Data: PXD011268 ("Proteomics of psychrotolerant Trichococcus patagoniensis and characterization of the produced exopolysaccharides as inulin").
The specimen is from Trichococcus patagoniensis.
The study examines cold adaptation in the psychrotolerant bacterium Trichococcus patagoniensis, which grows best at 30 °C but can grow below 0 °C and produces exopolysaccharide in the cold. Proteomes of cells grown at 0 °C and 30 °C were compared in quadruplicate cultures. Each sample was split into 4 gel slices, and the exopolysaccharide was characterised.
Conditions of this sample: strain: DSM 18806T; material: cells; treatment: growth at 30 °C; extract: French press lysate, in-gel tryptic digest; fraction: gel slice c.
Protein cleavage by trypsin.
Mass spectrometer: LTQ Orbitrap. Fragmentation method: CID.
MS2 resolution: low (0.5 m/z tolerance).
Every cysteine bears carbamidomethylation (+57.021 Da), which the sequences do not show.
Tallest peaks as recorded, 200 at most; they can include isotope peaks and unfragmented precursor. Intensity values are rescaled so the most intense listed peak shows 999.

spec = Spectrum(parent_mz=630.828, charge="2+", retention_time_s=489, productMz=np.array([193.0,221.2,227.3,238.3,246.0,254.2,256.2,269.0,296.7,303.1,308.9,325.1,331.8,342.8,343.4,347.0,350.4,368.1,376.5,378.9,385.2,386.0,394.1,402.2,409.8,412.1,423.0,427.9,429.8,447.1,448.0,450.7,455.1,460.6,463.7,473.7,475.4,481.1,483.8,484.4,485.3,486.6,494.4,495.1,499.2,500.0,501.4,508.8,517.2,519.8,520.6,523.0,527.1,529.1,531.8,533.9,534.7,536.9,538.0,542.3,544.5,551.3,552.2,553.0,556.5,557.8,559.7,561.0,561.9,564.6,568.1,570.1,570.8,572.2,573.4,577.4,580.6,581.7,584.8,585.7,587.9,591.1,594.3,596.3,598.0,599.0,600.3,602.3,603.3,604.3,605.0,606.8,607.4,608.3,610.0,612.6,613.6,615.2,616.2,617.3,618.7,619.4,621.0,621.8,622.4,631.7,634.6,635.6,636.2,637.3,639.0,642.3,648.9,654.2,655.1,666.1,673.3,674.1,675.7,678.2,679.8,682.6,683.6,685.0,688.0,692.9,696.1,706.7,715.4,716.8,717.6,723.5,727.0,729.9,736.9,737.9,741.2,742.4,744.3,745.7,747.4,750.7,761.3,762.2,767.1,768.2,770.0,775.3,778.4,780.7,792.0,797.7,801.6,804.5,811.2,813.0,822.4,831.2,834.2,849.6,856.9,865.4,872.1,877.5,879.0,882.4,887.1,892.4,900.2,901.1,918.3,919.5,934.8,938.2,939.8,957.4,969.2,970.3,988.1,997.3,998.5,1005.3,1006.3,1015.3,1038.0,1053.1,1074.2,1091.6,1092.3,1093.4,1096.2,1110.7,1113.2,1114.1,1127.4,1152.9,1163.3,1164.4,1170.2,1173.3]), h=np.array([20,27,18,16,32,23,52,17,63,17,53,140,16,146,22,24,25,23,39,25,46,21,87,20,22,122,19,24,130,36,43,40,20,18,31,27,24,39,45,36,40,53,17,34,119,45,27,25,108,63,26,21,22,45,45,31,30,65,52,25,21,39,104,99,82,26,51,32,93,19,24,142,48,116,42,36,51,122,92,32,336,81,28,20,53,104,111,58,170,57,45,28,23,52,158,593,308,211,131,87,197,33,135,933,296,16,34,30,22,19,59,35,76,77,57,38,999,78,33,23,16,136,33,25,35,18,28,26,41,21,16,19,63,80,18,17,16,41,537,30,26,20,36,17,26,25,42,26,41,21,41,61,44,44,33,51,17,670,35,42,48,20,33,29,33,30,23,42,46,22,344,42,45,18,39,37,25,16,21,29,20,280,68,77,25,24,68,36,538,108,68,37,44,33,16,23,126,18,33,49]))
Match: PASSSSAPTQTVK
Assignment confidence: confident
Mods: none
Molecular formula: C52H89N15O21
Share of listed intensity explained: 40%
Cleavages seen: 10 of 12
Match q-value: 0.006
Protein's organism: Trichococcus patagoniensis
Matched peaks: y2 at 246.0, y3 at 347.0, y6 at 673.3, y7 at 744.3, y8 at 831.2, y9 at 918.3, y10 at 1005.3, y11 at 1092.3, y12 at 1163.3, b4 at 342.8, b5 at 429.8, b6 at 517.2, b7 at 587.9, b8 at 685.0, b11 at 1015.3, b4-H2O at 325.1, b5-H2O at 412.1, b7-H2O at 570.1, b12-H2O at 1096.2, precursor-H2O 2+ at 621.8, y10 isotope at 1006.3, y11 isotope at 1093.4, y12 isotope at 1164.4